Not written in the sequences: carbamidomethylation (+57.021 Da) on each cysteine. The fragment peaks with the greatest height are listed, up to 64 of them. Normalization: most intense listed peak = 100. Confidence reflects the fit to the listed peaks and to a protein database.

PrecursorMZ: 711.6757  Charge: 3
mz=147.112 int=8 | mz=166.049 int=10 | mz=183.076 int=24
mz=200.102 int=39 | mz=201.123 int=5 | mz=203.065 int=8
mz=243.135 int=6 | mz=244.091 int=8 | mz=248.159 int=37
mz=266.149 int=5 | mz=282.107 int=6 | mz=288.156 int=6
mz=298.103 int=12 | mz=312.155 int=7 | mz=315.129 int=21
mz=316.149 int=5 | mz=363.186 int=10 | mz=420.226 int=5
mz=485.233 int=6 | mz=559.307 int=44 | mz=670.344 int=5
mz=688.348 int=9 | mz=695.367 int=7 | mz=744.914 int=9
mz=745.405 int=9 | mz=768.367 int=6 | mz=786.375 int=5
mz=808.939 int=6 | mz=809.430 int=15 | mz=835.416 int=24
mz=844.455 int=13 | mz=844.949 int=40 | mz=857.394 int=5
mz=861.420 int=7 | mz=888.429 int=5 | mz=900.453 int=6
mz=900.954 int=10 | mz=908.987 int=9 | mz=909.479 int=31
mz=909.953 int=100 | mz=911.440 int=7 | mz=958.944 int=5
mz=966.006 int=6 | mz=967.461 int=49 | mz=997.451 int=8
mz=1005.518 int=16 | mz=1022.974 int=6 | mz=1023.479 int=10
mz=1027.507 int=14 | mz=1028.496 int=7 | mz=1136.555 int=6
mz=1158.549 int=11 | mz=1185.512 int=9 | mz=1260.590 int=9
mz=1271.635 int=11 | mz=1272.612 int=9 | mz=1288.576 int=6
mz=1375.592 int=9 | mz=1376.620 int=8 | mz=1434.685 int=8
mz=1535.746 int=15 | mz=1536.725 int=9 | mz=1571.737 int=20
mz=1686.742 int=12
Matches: unassigned
Measured neutral mass: 2132.005 Da

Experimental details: Experimental condition: strain: C57BL/6J; material: feces; treatment: 20% casein protein diet. Protease used: trypsin. Mass spectrometer: Q Exactive HF. Fragmentation method: HCD.